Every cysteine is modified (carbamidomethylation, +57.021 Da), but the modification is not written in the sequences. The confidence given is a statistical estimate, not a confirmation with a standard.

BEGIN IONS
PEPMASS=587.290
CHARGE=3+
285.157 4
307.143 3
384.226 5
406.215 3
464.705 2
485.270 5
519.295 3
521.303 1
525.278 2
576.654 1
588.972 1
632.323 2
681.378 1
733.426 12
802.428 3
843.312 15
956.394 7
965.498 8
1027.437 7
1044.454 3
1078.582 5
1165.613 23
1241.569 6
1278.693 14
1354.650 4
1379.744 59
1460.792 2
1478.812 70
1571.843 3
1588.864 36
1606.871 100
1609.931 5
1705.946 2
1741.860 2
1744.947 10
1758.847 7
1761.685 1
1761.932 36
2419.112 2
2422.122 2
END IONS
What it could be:
* SEHSSEGELAK[hydroxyisobutyryl]LVCK: 0.40
* anything else: 0.60
Precursor neutral mass: 1758.848 Da
Labelled peaks: {"307.14": "y2", "406.22": "y3", "519.30": "y4", "733.43": "y5", "843.31": "b8", "956.39": "b9", "1027.44": "b10", "1241.57": "b11", "1354.65": "b12"}

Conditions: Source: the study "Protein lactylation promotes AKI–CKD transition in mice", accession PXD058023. Species of origin: Mus musculus. Recorded for this sample: material: kidney. The peptides result from digestion with trypsin. Instrument: timsTOF Pro. Peaks come from MaxQuant's processed lists, in which most multiply charged fragments are given as 1+.